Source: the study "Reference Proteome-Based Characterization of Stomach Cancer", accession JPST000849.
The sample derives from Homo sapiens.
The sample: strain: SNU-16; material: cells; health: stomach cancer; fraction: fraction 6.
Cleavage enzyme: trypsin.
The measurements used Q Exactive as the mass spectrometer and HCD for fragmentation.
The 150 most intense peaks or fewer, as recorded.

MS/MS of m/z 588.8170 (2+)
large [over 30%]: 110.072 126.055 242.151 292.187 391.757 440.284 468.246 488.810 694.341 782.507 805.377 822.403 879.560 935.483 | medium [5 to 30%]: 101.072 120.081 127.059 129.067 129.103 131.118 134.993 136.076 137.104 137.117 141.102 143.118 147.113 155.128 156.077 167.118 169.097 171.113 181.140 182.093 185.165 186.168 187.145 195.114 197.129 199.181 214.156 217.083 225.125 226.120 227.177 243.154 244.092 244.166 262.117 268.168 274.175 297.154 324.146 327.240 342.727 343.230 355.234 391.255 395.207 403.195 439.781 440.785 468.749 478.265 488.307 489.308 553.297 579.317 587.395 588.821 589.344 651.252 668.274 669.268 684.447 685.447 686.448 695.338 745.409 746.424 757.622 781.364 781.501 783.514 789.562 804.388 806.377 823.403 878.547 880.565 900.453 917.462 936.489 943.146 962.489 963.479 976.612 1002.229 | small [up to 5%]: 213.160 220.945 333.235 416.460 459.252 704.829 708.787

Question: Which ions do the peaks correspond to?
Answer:
m/z 101.072: a2
m/z 110.072: immonium H
m/z 129.067: b2
m/z 137.117: y1-H2O
m/z 143.118: int(GI-CO)
m/z 155.128: y1
m/z 171.113: int(GI)
m/z 199.181: int(II-CO)
m/z 214.156: a3
m/z 217.083: int(DT)
m/z 227.177: int(II)
m/z 242.151: b3
m/z 243.154: b3 13C
m/z 244.092: int(QD)
m/z 274.175: y2-H2O
m/z 292.187: y2
m/z 324.146: int(WH)
m/z 327.240: a4
m/z 355.234: b4
m/z 403.195: y6-NH3++
m/z 468.246: y7++
m/z 468.749: y7++ 13C
m/z 478.265: y3
m/z 553.297: y9++
m/z 579.317: y4
m/z 588.821: precursor++
m/z 694.341: y5
m/z 695.338: y5 13C
m/z 804.388: y6-H2O
m/z 805.377: y6-NH3
m/z 806.377: y6-NH3 13C
m/z 822.403: y6
m/z 823.403: y6 13C
m/z 935.483: y7
m/z 936.489: y7 13C

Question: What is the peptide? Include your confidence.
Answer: AGIIQDTWHK[Label:13C(6)15N(2)]
Assignment confidence: confident

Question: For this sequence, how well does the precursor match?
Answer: Error +1.4 ppm vs. calculated m/z 588.8162.

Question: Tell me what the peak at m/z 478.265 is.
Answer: What appears at m/z 478.265 is y3, namely the last 3 residues (WHK), charge 1+.

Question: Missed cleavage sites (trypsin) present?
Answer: No missed sites.